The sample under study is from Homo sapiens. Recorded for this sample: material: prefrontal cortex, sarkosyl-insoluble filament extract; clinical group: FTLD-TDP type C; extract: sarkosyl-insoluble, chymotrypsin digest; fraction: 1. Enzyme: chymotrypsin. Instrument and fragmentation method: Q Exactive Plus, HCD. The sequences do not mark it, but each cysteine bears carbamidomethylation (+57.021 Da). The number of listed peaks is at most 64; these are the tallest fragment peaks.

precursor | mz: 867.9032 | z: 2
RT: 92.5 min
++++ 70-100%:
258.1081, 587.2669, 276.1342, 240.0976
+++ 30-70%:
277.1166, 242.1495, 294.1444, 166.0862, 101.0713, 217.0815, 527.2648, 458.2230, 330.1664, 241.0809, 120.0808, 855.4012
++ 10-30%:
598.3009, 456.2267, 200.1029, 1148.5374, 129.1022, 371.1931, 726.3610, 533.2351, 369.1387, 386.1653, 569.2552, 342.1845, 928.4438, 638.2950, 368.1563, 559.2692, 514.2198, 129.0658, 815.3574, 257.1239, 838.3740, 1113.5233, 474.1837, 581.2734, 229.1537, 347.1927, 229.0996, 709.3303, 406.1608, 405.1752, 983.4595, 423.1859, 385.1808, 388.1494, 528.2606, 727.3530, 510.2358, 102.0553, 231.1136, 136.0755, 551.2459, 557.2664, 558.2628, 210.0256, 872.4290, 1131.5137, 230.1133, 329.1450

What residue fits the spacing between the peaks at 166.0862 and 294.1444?
They sit 128.0582 apart, and that matches glutamine (Q) (residue mass 128.0586).

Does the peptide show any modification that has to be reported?
No modification to report.

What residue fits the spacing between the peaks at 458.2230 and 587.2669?
The spacing of 129.0439 matches glutamate (E), whose residue mass is 129.0426.

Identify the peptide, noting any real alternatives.
* TDIQEPMLNAAQEQF, secure, 99%

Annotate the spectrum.
166.09 y1+, 294.14 y2+, 423.19 y3+, 551.25 y4+, 1148.54 y10+, 217.08 b2+, 330.17 b3+, 458.22 b4+, 587.27 b5+, 815.36 b7+, 928.44 b8+, 1113.52 b10+, 276.13 y2-H2O+, 277.12 y2-NH3+, 405.18 y3-H2O+, 406.16 y3-NH3+, 533.24 y4-H2O+, 1131.51 y10-NH3+, 569.26 b5-H2O+, 559.27 a5+, 257.12 NAA internal, 329.15 AQE internal, 342.18 PML internal, 368.16 QEQ-H2O internal, 371.19 IQE internal, 385.18 NAAQ internal, 386.17 QEQ internal, 456.23 PMLN internal, 527.26 PMLNA internal, 598.30 PMLNAA internal, 101.07 imm. Q, 102.06 imm. E, 120.08 imm. F

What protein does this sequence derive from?
Ubiquilin-2 (UBQLN2, Q9UHD9), residues 273 to 287.

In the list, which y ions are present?
y1, y2, y3, y4 and y10.

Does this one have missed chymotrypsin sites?
No cut occurred after L8, so the count is 1.

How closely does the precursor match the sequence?
Using the theoretical m/z of 867.9038, one obtains an error of -0.7 ppm.